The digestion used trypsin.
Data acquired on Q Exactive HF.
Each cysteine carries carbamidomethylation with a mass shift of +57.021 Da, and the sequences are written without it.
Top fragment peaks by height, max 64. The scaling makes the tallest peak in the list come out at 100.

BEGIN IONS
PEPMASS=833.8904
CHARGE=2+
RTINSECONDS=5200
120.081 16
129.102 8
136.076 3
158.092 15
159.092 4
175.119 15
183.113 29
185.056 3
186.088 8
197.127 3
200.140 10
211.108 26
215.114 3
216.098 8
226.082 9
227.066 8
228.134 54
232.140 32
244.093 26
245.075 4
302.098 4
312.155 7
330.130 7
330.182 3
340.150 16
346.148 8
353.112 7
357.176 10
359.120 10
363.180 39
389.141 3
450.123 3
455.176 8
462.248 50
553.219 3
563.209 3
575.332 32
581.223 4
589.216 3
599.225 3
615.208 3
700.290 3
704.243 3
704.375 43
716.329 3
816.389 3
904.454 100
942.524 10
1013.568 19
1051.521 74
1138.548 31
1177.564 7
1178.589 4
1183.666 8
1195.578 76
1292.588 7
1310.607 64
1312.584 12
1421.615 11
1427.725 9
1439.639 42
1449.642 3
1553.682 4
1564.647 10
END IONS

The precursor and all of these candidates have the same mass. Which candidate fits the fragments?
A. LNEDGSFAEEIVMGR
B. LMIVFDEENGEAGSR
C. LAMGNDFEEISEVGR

A, that is, LNEDGSFAEEIVMGR. Matches among the b and y ions: 15 for A, 2 for B and 3 for C.

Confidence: 99%
Assigned peaks: {"120.081": "imm. F", "158.092": "y1-NH3", "175.119": "y1", "200.140": "a2", "211.108": "b2-NH3", "215.114": "y2-NH3", "216.098": "int NE-CO", "226.082": "int NE-H2O", "227.066": "int ED-H2O", "228.134": "b2", "232.140": "y2", "244.093": "int NE", "245.075": "int ED", "302.098": "int EDG", "330.130": "int AEE", "340.150": "b3-NH3", "357.176": "b3", "359.120": "int NED", "363.180": "y3", "455.176": "b4-NH3", "462.248": "y4", "575.332": "y5", "599.225": "b6-NH3", "704.375": "y6", "816.389": "y7-NH3", "904.454": "y8", "1051.521": "y9", "1138.548": "y10", "1177.564": "y11-H2O", "1195.578": "y11", "1292.588": "y12-H2O", "1310.607": "y12", "1439.639": "y13", "1553.682": "y14"}